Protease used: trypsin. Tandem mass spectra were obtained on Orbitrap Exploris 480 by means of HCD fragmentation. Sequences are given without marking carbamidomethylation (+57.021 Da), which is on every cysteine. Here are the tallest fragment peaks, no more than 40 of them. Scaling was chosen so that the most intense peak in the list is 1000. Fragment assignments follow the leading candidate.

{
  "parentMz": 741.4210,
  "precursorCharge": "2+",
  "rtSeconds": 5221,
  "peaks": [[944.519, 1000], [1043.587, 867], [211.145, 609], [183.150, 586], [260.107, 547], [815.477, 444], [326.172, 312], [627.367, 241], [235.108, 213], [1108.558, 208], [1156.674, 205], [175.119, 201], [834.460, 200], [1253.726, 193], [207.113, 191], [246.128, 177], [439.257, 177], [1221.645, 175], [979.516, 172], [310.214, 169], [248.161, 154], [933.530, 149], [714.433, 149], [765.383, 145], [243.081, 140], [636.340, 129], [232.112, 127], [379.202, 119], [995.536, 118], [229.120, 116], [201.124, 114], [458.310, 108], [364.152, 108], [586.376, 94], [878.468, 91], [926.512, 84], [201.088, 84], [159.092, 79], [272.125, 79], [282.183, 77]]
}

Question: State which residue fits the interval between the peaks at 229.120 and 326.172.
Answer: The gap comes to 97.052. The residue that fits is proline (P), residue mass 97.053.

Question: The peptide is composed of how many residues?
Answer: Number of residues: 13.

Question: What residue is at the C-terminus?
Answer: The residue is arginine (R).

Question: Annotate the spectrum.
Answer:
  175.119 y(1)
  183.150 int PL-28
  201.124 a(2)
  211.145 int PL
  229.120 b(2)
  310.214 int PLV
  326.172 b(3)
  439.257 b(4)
  458.310 y(4)
  586.376 y(5)
  627.367 y(11)^2
  714.433 y(6)
  815.477 y(7)
  878.468 b(8)-18
  926.512 y(8)-18
  944.519 y(8)
  1043.587 y(9)
  1156.674 y(10)
  1253.726 y(11)

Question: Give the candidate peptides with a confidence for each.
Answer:
#1 IDPLVETQQGLIR	99%
Probable co-eluting peptide: VCIETIESGIMTK (2+), giving y(2) 248.161, b(2) 260.107, y(3) 379.202, y(6) 636.340, y(7) 765.383, y(9) 979.516, y(10) 1108.558, y(11) 1221.645